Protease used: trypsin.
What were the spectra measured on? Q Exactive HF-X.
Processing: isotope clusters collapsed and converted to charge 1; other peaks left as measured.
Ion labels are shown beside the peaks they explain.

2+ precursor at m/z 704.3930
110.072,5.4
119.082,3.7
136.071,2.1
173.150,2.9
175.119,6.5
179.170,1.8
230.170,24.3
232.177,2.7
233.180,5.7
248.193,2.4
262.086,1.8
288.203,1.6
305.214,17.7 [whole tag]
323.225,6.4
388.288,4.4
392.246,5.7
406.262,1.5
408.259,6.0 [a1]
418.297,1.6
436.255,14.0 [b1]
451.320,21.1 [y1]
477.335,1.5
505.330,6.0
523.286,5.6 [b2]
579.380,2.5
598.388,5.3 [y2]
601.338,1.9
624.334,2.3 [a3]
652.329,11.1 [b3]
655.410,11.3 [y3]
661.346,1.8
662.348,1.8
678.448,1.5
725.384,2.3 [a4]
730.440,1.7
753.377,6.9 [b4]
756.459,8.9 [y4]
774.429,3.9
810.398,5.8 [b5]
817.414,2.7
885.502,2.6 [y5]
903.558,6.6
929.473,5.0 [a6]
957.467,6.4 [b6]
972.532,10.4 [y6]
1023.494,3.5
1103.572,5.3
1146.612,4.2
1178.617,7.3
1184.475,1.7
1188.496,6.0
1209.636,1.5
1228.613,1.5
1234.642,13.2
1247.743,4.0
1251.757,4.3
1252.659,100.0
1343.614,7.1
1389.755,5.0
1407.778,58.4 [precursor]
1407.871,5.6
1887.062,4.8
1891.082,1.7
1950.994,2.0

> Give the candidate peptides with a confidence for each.
1. [TMTpro]-MSETGFK[TMTpro] [confident]

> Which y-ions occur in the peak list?
y1, y2, y3, y4, y5 and y6.

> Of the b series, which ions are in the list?
b1, b2, b3, b4, b5 and b6.